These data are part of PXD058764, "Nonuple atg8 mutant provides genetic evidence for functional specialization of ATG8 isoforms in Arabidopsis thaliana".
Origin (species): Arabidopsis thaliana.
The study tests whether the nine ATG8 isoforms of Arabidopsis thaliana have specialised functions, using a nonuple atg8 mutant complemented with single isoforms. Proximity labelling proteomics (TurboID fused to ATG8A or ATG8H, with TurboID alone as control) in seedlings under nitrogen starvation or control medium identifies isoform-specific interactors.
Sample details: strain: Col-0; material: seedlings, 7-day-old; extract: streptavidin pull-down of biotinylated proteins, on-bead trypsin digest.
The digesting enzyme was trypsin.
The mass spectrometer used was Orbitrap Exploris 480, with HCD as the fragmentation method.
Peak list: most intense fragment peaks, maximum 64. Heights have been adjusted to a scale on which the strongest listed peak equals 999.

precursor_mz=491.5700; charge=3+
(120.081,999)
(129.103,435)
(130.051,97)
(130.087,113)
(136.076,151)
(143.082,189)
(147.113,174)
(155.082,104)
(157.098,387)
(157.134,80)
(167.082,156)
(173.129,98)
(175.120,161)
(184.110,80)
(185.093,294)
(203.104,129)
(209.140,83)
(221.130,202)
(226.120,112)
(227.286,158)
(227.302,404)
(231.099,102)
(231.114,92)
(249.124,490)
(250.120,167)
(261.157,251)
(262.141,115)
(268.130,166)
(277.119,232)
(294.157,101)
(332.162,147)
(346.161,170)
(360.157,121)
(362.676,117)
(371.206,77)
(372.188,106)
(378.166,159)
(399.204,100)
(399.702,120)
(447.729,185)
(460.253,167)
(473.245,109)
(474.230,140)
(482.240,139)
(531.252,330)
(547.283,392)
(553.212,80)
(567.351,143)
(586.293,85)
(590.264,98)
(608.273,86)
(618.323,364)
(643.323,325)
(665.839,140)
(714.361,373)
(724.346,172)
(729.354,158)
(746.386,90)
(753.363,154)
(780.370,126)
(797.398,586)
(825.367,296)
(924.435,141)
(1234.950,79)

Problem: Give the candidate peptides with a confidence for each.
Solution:
1) FETFTTQASAQNK (0.99)

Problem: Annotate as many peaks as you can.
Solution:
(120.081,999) [F immonium]
(129.103,435) [y1-H2O]
(130.051,97) [n/a]
(130.087,113) [y1-NH3]
(136.076,151) [n/a]
(143.082,189) [n/a]
(147.113,174) [y1]
(155.082,104) [n/a]
(157.098,387) [n/a]
(157.134,80) [n/a]
(167.082,156) [n/a]
(173.129,98) [n/a]
(175.120,161) [n/a]
(184.110,80) [n/a]
(185.093,294) [n/a]
(203.104,129) [n/a]
(209.140,83) [n/a]
(221.130,202) [n/a]
(226.120,112) [n/a]
(227.286,158) [n/a]
(227.302,404) [n/a]
(231.099,102) [n/a]
(231.114,92) [n/a]
(249.124,490) [a2]
(250.120,167) [n/a]
(261.157,251) [y2]
(262.141,115) [n/a]
(268.130,166) [n/a]
(277.119,232) [b2]
(294.157,101) [n/a]
(332.162,147) [n/a]
(346.161,170) [n/a]
(360.157,121) [b3-H2O]
(362.676,117) [n/a]
(371.206,77) [y3-H2O]
(372.188,106) [y3-NH3]
(378.166,159) [b3]
(399.204,100) [n/a]
(399.702,120) [n/a]
(447.729,185) [n/a]
(460.253,167) [y4]
(473.245,109) [n/a]
(474.230,140) [n/a]
(482.240,139) [n/a]
(531.252,330) [n/a]
(547.283,392) [y5]
(553.212,80) [n/a]
(567.351,143) [n/a]
(586.293,85) [n/a]
(590.264,98) [n/a]
(608.273,86) [b5-H2O]
(618.323,364) [y6]
(643.323,325) [n/a]
(665.839,140) [n/a]
(714.361,373) [n/a]
(724.346,172) [n/a]
(729.354,158) [y7-NH3]
(746.386,90) [y7]
(753.363,154) [n/a]
(780.370,126) [n/a]
(797.398,586) [n/a]
(825.367,296) [n/a]
(924.435,141) [n/a]
(1234.950,79) [n/a]